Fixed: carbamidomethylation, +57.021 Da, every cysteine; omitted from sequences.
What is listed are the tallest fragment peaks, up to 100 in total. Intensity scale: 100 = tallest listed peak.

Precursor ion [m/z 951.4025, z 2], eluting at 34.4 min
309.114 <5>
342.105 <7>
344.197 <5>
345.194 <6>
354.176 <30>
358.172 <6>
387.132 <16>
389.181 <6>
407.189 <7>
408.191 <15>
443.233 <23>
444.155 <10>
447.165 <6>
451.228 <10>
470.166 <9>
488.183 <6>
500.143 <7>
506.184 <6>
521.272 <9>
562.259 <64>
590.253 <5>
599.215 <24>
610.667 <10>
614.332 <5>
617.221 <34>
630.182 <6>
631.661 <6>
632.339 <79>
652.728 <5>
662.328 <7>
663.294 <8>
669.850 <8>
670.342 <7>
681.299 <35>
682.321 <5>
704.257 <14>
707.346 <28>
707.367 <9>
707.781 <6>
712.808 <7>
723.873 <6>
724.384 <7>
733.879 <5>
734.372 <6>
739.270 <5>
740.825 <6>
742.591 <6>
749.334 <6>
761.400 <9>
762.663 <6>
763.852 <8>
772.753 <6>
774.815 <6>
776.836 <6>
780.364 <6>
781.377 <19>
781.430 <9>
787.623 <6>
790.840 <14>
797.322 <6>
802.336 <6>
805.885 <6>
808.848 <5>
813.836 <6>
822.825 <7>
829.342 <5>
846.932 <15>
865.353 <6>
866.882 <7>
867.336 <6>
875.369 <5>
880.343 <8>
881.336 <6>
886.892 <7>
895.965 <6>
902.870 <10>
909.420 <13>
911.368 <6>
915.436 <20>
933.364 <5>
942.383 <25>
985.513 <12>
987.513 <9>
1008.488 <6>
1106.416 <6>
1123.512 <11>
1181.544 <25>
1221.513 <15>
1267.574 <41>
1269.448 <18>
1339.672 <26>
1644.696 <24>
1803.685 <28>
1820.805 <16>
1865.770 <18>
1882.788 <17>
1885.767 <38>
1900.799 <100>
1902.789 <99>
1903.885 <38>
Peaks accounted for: b3-H2O (387.13), y3 (408.19), b4-H2O (488.18), b4 (506.18), y4 (521.27), y9²⁺ (562.26), b5-H2O (617.22), y5 (681.30), b6-H2O (704.26), y13-NH3²⁺ (740.83), y13²⁺ (749.33), y6 (780.36), y14-H2O²⁺ (813.84), y15²⁺ (886.89), y7 (909.42), precursor-H2O²⁺ (942.38), y8 (1008.49), y9 (1123.51), b11 (1221.51), y11 (1267.57), y14 (1644.70)
ID: EQM(ox)TESGDVEVCINM(ox)K, secure
PTMs: oxidation on M3 and oxidation on M15
Molecular formula: C74H124N20O32S3
Calculated monoisotopic mass: 1900.7853 Da
Precursor error: +2.7 ppm
Explained intensity: 25%
Bond coverage: 12 of 15
Residues the ladder does not order: S6-G7, N14-K16

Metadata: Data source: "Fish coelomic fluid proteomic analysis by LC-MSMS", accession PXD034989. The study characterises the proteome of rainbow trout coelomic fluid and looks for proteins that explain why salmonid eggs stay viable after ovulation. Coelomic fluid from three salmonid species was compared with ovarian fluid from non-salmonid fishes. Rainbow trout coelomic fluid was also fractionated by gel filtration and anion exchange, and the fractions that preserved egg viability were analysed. Protease for the digest: trypsin. Which instrument? timsTOF Pro.